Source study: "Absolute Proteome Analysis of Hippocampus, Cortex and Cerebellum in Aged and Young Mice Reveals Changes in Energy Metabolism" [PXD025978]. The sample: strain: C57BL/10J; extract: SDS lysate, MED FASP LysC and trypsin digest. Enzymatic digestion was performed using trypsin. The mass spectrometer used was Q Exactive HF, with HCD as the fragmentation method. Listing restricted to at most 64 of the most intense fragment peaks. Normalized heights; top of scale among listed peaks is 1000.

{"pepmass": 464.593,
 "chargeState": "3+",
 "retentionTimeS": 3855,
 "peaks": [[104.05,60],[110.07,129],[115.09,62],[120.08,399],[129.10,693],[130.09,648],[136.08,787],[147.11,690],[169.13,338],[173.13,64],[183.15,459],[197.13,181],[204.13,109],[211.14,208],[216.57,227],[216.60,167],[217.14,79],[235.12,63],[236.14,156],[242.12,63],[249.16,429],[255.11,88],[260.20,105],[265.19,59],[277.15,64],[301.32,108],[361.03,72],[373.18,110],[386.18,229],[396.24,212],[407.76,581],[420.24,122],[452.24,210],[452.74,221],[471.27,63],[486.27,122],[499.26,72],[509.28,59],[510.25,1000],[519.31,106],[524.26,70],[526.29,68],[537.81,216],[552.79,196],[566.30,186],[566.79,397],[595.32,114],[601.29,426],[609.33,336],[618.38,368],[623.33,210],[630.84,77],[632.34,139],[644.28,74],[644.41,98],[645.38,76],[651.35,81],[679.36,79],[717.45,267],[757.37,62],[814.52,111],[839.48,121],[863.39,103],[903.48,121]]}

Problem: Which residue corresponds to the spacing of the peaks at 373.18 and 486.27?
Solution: The step is 113.09; leucine or isoleucine (L/I) has residue mass 113.08 and matches it.

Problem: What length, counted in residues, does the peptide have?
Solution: Number of residues: 11.

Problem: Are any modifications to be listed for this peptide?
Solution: None to report.

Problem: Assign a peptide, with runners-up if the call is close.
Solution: DRTIDFDRIIK 0.99

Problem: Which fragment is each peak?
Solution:
- imm F, 120.08
- y1-H2O+, 129.10
- y1-NH3+, 130.09
- y1+, 147.11
- b2-NH3+, 255.11
- y2+, 260.20
- y4++, 265.19
- b3+, 373.18
- y6++, 396.24
- b4+, 486.27
- b8++, 510.25
- b9++, 566.79
- b5+, 601.29
- b10++, 623.33
- y5+, 644.41
- b7+, 863.39

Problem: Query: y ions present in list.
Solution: y1, y2, y4, y5 and y6.

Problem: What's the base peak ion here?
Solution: The annotation at m/z 510.25 is b8++, which stands for the first 8 residues (DRTIDFDR), charge 2+.